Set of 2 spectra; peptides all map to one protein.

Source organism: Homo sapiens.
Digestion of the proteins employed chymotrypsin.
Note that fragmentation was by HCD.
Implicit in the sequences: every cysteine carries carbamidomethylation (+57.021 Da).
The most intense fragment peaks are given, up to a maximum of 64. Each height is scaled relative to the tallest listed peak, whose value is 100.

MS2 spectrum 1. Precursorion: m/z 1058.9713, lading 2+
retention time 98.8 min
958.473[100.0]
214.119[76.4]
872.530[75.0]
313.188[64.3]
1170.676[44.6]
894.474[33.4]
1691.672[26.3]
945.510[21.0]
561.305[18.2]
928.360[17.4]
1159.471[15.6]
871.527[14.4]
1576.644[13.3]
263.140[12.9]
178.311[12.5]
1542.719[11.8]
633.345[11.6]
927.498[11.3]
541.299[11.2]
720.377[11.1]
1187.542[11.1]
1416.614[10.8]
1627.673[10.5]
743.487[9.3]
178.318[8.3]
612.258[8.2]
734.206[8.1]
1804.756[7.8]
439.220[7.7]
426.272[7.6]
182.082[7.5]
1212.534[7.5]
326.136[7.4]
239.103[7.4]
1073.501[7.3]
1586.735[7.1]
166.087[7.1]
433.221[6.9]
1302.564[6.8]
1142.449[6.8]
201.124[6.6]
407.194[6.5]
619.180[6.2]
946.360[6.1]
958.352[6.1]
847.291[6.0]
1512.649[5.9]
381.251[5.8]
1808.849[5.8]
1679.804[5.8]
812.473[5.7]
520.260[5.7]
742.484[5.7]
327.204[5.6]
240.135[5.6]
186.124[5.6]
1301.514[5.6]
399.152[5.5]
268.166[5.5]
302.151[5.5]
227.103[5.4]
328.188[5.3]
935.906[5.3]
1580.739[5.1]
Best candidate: VNVLDCNDNDPKFM(+15.99)LSGY
Est. probability: 99%
Annotation:
182.082	y1
186.124	a2
201.124	internal LS
214.119	b2
239.103	y2
313.188	b3
326.136	y3
327.204	internal NVL
328.188	internal VLD
426.272	b4
439.220	y4
520.260	internal PKFM(+15.99)
541.299	b5
633.345	internal PKFM(+15.99)L
720.377	internal PKFM(+15.99)LS
894.474	y8-CH4SO
958.473	y8
1073.501	y9
1142.449	b10-NH3
1159.471	b10
1187.542	y10
1302.564	y11
1416.614	y12
1512.649	y13-CH4SO
1576.644	y13
1627.673	y14-CH4SO
1691.672	y14
1804.756	y15

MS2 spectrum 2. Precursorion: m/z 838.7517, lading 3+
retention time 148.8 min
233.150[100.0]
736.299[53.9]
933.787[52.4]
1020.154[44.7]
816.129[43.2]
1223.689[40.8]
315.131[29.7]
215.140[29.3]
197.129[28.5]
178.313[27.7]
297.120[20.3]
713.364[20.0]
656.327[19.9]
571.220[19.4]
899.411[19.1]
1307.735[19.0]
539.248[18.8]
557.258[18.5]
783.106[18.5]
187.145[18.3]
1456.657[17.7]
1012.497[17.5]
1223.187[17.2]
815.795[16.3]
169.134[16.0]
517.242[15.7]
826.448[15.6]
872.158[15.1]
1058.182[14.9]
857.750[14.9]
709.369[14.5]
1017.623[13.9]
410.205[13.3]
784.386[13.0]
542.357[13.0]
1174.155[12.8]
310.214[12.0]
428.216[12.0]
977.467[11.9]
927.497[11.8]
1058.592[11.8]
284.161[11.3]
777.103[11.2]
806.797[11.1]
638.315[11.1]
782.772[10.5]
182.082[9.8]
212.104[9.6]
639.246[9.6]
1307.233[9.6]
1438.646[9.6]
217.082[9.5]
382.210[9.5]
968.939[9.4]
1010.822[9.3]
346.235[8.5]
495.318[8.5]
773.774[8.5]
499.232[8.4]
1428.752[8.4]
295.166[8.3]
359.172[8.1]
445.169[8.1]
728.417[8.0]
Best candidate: EGQIEVQDINDNTPNFASPVITL
Est. probability: 99%
Annotation:
215.140	y2-H2O
233.150	y2
284.161	internal SPV
297.120	b3-H2O
310.214	internal PVI
315.131	b3
346.235	y3
359.172	internal PNF
410.205	b4-H2O
428.216	b4
445.169	internal NDNT
517.242	internal PNFAS
539.248	b5-H2O
542.357	y5
557.258	b5
638.315	b6-H2O
656.327	b6
784.386	b7
899.411	b8
1012.497	b9
1058.592	y10
1438.646	b13-H2O
1456.657	b13

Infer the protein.
Protocadherin-1 (PCDH1, Q08174).

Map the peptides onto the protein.
EGQIEVQDINDNTPNFASPVITL (153-175), VNVLDCNDNDPKFMLSGY (600-617).

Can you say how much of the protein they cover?
41 of 1060 residues; coverage 4%.